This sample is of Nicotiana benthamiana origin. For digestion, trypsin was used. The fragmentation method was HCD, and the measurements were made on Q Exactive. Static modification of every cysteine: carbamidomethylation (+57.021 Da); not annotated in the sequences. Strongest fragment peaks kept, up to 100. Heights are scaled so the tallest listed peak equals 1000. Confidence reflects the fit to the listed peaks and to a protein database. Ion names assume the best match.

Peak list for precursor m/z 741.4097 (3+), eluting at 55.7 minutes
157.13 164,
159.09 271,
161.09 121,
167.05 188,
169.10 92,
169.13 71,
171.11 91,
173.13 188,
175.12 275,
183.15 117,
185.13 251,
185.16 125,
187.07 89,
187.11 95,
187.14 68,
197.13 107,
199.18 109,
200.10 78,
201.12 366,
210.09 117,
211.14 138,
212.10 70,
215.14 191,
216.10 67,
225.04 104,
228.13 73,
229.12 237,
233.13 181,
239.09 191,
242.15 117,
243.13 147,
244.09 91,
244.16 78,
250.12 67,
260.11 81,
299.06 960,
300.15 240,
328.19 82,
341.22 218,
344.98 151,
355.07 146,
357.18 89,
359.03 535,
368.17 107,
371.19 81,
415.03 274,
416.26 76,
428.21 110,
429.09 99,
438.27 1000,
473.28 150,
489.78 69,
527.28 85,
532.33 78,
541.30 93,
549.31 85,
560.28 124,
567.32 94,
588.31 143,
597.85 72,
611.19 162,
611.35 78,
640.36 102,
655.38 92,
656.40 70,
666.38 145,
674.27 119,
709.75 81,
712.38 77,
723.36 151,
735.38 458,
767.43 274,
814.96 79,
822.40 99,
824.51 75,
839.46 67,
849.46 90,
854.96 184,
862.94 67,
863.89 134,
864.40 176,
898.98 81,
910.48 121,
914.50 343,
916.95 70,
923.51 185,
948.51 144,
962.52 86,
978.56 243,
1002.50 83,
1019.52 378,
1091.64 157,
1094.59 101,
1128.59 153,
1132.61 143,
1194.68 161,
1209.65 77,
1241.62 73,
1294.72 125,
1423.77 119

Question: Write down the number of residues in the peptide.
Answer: Length: 22 residues.

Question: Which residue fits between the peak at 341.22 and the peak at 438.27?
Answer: That is a gap of 97.05, so it matches proline (P) (residue mass 97.05).

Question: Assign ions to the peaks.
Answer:
157.13: a2
171.11: y3++
185.13: b2
242.15: internal AGI
244.09: internal DAG
244.16: y2
300.15: b3
341.22: y3
357.18: internal LDAG
371.19: b4
428.21: b5
438.27: y4
541.30: b6
549.31: y5-H2O
567.32: y5
640.36: b7
666.38: y6
767.43: y7
839.46: b9
910.48: b10
914.50: y8
1128.59: y10
1209.65: b13
1294.72: y12-H2O

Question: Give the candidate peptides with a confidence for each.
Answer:
#1 ALDAGIVAQAALDVFTVEPPPK (0.99)

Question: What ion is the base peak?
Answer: The peak at m/z 438.27 is assigned to y4, which represents the last 4 residues (PPPK), charge 1+.

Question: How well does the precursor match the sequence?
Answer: Compared with the calculated m/z (741.4071), the error amounts to +3.5 ppm.

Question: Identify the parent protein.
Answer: D-3-phosphoglycerate dehydrogenase (LOC104210880, A0A1U7UZI5, Nicotiana sylvestris), residues 298 to 319 (shared; other genes: 1).